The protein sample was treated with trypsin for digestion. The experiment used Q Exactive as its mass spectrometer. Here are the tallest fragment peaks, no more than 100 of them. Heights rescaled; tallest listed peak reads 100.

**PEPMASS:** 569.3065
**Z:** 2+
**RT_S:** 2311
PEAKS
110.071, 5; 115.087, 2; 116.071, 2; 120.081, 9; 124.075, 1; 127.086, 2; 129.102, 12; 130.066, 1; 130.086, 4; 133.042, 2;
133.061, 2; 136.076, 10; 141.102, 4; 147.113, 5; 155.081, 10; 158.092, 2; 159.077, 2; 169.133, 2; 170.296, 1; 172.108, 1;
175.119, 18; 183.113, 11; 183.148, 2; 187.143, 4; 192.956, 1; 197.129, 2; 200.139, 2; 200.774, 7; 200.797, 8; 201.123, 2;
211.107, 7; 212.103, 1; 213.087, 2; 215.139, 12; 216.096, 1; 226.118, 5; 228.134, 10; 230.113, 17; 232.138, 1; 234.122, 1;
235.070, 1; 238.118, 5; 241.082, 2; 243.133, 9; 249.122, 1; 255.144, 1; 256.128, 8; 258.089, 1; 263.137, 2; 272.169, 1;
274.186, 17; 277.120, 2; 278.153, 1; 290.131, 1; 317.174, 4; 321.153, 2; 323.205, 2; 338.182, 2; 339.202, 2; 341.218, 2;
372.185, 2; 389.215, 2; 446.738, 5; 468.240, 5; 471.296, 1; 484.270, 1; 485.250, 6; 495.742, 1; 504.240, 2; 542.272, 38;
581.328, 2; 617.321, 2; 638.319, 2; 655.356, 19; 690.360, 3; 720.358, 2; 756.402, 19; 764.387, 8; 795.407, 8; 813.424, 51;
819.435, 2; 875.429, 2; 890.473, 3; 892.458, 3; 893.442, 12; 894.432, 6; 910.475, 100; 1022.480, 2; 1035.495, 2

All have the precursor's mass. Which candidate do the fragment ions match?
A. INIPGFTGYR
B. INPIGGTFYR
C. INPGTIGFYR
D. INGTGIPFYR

INPGTIGFYR (C).

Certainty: near certain, 99%
What each peak is: 910.475 = y8, 813.424 = y7, 542.272 = y4, 756.402 = y6, 655.356 = y5, 175.119 = y1, 215.139 = int(TI), 893.442 = y8-NH3, 228.134 = b2, 136.076 = imm. Y, 155.081 = int(PG), 120.081 = imm. F, 256.128 = int(PGT), 795.407 = y7-H2O, 211.107 = b2-NH3, 485.250 = y3, 446.738 = y8-H2O(2+), 238.118 = int(PGT-H2O), 187.143 = int(TI-CO), 892.458 = y8-H2O, 321.153 = y2-NH3, 200.139 = a2, 127.086 = int(PG-CO), 158.092 = y1-NH3, 338.182 = y2, 159.077 = int(GT), 197.129 = int(TI-H2O), 212.103 = int(NP)
Likely co-fragmented peptide: LEEFIDDVR, charge 2, m/z 568.29; its peaks: 243.133 = b2, 274.186 = y2, 389.215 = y3, 504.240 = y4, 617.321 = y5, 764.387 = y6, 1022.480 = y8